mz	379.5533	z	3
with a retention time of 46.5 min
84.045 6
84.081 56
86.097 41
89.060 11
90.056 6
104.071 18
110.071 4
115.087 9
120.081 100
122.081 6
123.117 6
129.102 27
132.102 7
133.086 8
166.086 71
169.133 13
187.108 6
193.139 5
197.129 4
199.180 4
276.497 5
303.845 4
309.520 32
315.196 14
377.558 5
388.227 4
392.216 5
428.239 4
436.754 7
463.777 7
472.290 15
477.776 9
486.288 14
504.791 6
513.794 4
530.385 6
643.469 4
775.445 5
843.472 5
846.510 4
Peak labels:
- y1, 166.086
- b6, 775.445
- b6^2, 388.227
- b7^2, 436.754
- b8^2, 486.288
- b7-17^2, 428.239
- b8-17^2, 477.776
- KFPV internal, 472.290
- imm. E-18, 84.045
- imm. K-17, 84.081
- imm. F, 120.081
Best match: KENKKFPVF
Conf.: 90%
Other candidates: n/a
Calculated mass: 1135.6390 Da; Mass error: -0.8 ppm; Matched intensity: 51%; Protein match: Cystatin-B (CSTB, P04080); Position in protein: 30-38; Taxon: Homo sapiens; Measured neutral mass: 1135.638 Da; Residues whose order the peaks leave open: K1-F6

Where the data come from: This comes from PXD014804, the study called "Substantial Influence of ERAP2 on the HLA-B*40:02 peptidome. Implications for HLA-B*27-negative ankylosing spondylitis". Derived from Homo sapiens. Sample details: strain: HMy2.C1R transfected with HLA-B*40:02; material: B lymphoblastoid cells; extract: HLA class I-bound peptides (W6/32 immunoaffinity, acid elution). The experiment did not involve protease digestion of the sample. Mass spectrometer Q Exactive, fragmentation HCD.